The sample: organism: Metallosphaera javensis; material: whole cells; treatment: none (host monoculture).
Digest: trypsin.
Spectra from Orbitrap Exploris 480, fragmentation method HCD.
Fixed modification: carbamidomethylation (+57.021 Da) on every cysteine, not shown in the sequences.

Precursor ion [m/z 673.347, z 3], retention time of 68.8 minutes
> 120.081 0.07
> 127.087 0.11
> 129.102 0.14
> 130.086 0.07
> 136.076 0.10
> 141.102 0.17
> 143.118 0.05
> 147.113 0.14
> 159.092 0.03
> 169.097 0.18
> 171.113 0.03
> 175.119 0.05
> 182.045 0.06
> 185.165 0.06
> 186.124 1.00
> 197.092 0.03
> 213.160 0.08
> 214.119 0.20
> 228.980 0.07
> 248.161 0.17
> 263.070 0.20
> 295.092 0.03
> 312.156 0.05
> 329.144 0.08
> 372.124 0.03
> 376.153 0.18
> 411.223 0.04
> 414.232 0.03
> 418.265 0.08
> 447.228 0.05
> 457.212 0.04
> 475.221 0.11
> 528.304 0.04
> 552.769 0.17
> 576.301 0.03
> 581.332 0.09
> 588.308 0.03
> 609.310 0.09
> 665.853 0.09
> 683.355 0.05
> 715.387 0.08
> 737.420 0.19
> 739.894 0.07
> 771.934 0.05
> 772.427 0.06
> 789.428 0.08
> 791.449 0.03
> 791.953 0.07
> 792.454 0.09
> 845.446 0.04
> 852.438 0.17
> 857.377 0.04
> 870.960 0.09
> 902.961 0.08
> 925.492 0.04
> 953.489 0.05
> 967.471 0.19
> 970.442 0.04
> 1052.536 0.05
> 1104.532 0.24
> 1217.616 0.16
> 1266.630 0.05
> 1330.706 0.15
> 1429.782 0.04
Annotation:
* 147.11 = y1+ +K
* 248.16 = y2+ +T
* 418.27 = y4+ +GL
* 581.33 = y5+ +Y
* 737.42 = y7+ +GV
* 852.44 = y8+ +N(+0.98)
* 967.47 = y9+ +D
* 1104.53 = y10+ +H
* 552.77 = y10++
* 1217.62 = y11+ +L
* 609.31 = y11++
* 1330.71 = y12+ +I
* 665.85 = y12++
* 1429.78 = y13+ +V
* 715.39 = y13++
* 771.93 = y14++ +L
* 845.45 = y15++ +M(+15.99)
* 902.96 = y16++ +D
* 214.12 = b2+ +NV
* 329.14 = b3+ +D
* 129.10 = y1-H2O+
* 130.09 = y1-NH3+
* 870.96 = y16-CH4SO++
* 197.09 = b2-NH3+
* 186.12 = a2+
* 143.12 = internal-GL-CO
* 171.11 = internal-GL
* 185.17 = internal-LV-CO
* 213.16 = internal-LV
* 263.07 = internal-DM(+15.99)
* 376.15 = internal-DM(+15.99)L
* 475.22 = internal-VDM(+15.99)L
* 136.08 = imm Y
Candidate sequences:
1. NVDM(+15.99)LVILHDN(+0.98)GVYGLTK [99%]
Modified residues: oxidation on M4 and deamidation on N11
Chemical formula: C89H144N22O29S
Backbone bonds with an ion: 14 of 17
Stretches of unproven order: N1-V2, G12-V13, G15-L16